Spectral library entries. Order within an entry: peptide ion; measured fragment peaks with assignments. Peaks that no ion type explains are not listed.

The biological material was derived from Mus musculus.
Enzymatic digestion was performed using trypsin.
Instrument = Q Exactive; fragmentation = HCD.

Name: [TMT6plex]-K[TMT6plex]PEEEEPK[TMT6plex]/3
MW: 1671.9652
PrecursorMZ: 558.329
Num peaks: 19
102.0553 6 E immonium
230.1701 100 tag ion
237.1679 3 y2²⁺
294.2176 18 b1²⁺
356.1449 4 int. PEE
376.2749 28 y1
407.2647 9 b3²⁺
471.7861 7 b4²⁺
473.3284 57 y2
536.3083 13 b5²⁺
584.3610 6 y3-H2O
587.4279 17 b1
600.8287 11 b6²⁺
602.3746 5 y3
731.4120 5 y4
860.4530 5 y5
1071.6101 4 b5
1086.5492 10 y7
1200.6484 4 b6
Estimated confidence: secure, 99%

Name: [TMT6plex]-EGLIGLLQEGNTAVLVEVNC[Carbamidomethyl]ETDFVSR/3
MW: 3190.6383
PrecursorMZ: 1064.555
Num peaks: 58
101.0715 2 Q immonium
102.0556 2 E immonium
112.0872 2 R-NH3 immonium
120.0810 9 F immonium
143.1177 3 int. GL-CO
155.0815 2 int. TA-H2O
158.0929 7 y1-NH3
171.1128 4 int. GL
172.0718 5 int. GN
173.0923 5 int. TA
175.1191 29 y1
185.1649 19 int. VL-CO
198.0877 8 int. NT-H2O
201.1234 4 int. VE-CO
211.1080 2 int. VE-H2O
213.1597 17 int. VL
214.1188 2 int. VN
216.0980 15 int. NT
229.1181 8 int. VE
230.1701 10 tag ion
240.0975 3 int. QE-H2O
242.1499 14 int. LQ
245.1248 9 y2-NH3
255.1089 13 int. GNT-H2O
258.1086 9 int. QE
262.1510 68 y2
272.1611 2 int. TAV
273.1193 10 int. GNT
275.0807 6 int. NC[Carbamidomethyl]
284.1971 3 int. GLI
315.1298 4 int. QEG
342.2029 4 int. LVE
359.2128 11 b1
361.2193 24 y3
371.1920 6 int. LQE
402.1618 2 int. EGNT
416.2345 14 b2
501.3236 13 a3
508.2882 37 y4
529.3187 44 b3
614.4057 7 a4
623.3156 11 y5
642.4024 46 b4
699.4236 61 b5
724.3611 12 y6
784.5121 17 a6
812.5077 100 b6
853.4050 7 y7
925.5917 61 b7
1013.4377 6 y8
1053.6515 32 b8
1127.4760 10 y9
1182.6952 17 b9
1226.5459 6 y10
1239.7035 8 b10
1353.7548 2 b11
1355.5863 6 y11
1454.6703 3 y12
Estimated confidence: secure, 99%

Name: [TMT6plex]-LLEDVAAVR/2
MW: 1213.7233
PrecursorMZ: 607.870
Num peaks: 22
102.0555 5 E immonium
112.0875 9 R-NH3 immonium
157.1086 6 y1-H2O
158.0926 23 y1-NH3
175.1192 100 y1
230.1705 100 tag ion
242.1500 7 int. VAA
257.1608 8 y2-NH3
274.1883 2 y2
315.2596 20 a1
328.1977 5 y3-NH3
343.2545 30 b1
456.3386 13 b2
515.3309 49 y5
585.3844 9 b3
630.3563 11 y6
700.4088 49 b4
759.3978 5 y7
799.4762 20 b5
870.5137 21 b6
872.4767 9 y8
941.5530 14 b7
Estimated confidence: secure, 99%